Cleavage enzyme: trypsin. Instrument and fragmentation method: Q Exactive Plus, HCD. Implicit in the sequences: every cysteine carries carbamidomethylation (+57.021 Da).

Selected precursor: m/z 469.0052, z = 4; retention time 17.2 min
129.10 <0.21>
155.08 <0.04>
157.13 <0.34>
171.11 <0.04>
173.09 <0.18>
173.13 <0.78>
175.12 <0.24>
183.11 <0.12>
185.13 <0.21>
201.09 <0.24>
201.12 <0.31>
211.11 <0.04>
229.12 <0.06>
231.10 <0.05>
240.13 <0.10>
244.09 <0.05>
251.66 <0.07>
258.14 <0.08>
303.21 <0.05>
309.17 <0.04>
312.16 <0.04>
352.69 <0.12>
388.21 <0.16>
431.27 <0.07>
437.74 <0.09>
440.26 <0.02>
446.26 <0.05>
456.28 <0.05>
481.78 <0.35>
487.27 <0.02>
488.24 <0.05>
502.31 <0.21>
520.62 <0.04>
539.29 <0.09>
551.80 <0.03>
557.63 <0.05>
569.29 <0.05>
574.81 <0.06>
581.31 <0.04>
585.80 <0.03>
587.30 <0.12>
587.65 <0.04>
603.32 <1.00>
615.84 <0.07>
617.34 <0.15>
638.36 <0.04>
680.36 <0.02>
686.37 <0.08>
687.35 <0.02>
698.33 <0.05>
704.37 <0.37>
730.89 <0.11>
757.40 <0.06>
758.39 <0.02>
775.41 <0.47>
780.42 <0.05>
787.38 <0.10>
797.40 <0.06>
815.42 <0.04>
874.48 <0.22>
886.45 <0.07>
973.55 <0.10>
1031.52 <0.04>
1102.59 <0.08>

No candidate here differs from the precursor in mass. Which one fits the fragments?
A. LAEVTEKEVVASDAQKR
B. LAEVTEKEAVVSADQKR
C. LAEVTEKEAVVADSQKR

A (LAEVTEKEVVASDAQKR). For the b and y ions, the match counts are 24 for A, 18 for B and 16 for C.

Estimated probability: 99%
Fragment matches: 175.12 is y1, 303.21 is y2, 431.27 is y3, 502.31 is y4, 251.66 is y4++, 617.34 is y5, 309.17 is y5++, 704.37 is y6, 352.69 is y6++, 775.41 is y7, 388.21 is y7++, 874.48 is y8, 437.74 is y8++, 973.55 is y9, 487.27 is y9++, 1102.59 is y10, 551.80 is y10++, 615.84 is y11++, 680.36 is y12++, 730.89 is y13++, 780.42 is y14++, 520.62 is y14+++, 587.30 is y16+++, 185.13 is b2, 757.40 is y7-H2O, 758.39 is y7-NH3, 157.13 is a2, 171.11 is int(VA), 173.09 is int(AE-CO), 173.13 is int(VT-CO), 183.11 is int(VT-H2O), 201.09 is int(AE), 201.12 is int(VT), 211.11 is int(EV-H2O), 229.12 is int(EV), 231.10 is int(TE), 240.13 is int(EK-H2O), 258.14 is int(EK), 456.28 is int(KEVV), 488.24 is int(TEKE)